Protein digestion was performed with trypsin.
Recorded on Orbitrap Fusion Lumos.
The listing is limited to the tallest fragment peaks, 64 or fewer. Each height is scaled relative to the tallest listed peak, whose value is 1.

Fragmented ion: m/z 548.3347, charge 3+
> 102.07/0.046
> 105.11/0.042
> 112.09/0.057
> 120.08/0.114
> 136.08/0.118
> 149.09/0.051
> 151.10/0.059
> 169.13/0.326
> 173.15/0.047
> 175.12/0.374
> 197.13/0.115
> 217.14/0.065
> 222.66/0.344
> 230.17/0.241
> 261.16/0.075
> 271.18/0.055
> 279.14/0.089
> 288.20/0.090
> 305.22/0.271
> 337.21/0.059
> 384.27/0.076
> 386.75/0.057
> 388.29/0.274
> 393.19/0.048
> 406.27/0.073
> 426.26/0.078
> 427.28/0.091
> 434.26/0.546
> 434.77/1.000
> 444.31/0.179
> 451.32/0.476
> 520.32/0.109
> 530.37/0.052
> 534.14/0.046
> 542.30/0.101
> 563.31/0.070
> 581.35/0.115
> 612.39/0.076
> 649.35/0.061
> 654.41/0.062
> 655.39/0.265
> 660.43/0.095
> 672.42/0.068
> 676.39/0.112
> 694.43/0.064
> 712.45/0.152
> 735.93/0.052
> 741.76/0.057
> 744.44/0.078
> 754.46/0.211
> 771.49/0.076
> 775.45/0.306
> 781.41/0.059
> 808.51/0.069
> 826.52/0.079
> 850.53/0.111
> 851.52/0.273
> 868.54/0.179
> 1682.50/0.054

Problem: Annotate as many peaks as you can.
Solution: 175.12 y1, 288.20 y2, 444.31 y3, 222.66 y3++, 672.42 y5, 771.49 y6, 868.54 y7, 434.77 y7++, 434.26 b1, 660.43 b3, 775.45 b4, 271.18 y2-NH3, 427.28 y3-NH3, 542.30 y4-NH3, 654.41 y5-H2O, 655.39 y5-NH3, 754.46 y6-NH3, 850.53 y7-H2O, 851.52 y7-NH3, 426.26 y7-NH3++, 406.27 a1, 169.13 internal PV-CO, 197.13 internal PV, 581.35 internal PVLDR, 694.43 internal PVLDRI, 112.09 R-NH3 immonium, 305.22 intact tag

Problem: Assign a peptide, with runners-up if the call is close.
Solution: (tmtpro)-EIIDPVLDRIR (prob. 0.99)